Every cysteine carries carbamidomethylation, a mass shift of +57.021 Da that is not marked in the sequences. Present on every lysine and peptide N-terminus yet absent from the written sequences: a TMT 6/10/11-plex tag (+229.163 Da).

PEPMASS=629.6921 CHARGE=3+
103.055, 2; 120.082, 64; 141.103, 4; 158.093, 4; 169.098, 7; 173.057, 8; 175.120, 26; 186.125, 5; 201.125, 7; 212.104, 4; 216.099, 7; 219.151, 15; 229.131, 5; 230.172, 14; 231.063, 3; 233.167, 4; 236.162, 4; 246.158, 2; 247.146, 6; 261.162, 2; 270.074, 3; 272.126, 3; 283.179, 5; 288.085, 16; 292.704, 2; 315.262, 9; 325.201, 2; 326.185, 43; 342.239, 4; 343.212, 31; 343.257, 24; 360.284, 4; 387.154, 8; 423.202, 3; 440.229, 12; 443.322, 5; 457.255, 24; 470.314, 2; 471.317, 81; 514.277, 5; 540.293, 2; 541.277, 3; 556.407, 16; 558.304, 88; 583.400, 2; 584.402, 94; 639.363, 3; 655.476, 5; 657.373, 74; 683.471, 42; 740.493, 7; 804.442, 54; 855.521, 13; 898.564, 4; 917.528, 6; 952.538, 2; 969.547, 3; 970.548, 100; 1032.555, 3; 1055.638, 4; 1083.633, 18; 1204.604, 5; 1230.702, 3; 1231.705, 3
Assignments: 175.120 (y1 +R), 246.158 (y2 +A), 343.212 (y3 +P), 457.255 (y4 +N), 229.131 (y4 2+), 558.304 (y5 +T), 657.373 (y6 +V), 804.442 (y7 +F), 917.528 (y8 +L), 1032.555 (y9 +D), 1204.604 (y11 +GD), 343.257 (b1 +I), 471.317 (b2 +Q), 584.402 (b3 +L), 683.471 (b4 +V), 740.493 (b5 +G), 855.521 (b6 +D), 970.548 (b7 +D), 1083.633 (b8 +L), 1230.702 (b9 +F), 158.093 (y1-NH3), 325.201 (y3-H2O), 326.185 (y3-NH3), 440.229 (y4-NH3), 540.293 (y5-H2O), 541.277 (y5-NH3), 639.363 (y6-H2O), 952.538 (b7-H2O), 315.262 (a1), 443.322 (a2), 556.407 (a3), 655.476 (a4), 1055.638 (a8), 141.103 (internal-PA-CO), 169.098 (internal-PA), 173.057 (internal-GD), 201.125 (internal-VT), 212.104 (internal-NP), 216.099 (internal-TN), 219.151 (internal-FV-CO), 231.063 (internal-DD), 233.167 (internal-LF-CO), 247.146 (internal-FV), 261.162 (internal-LF), 272.126 (internal-VGD), 288.085 (internal-GDD), 387.154 (internal-VGDD), 120.082 (Imm-F), 230.172 (intact tag), 1231.705 (b9 isotope)
Sequence: IQLVGDDLFVTNPAR
Confidence: 0.99
Molecular formula: C82[13C]4H140N21[15N]O25
Precursor error: +4.2 ppm
Share of listed intensity explained: 96%
Measured neutral mass: 1886.054 Da

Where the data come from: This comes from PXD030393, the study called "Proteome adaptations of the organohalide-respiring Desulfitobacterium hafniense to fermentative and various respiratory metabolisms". organism=Desulfitobacterium hafniense DCB-2. Sample details: strain: DCB-2; material: cells; extract: OFF-Gel peptide fraction; fraction: 01. Protein digestion was performed with trypsin. Acquisition: HCD on Orbitrap Fusion Lumos.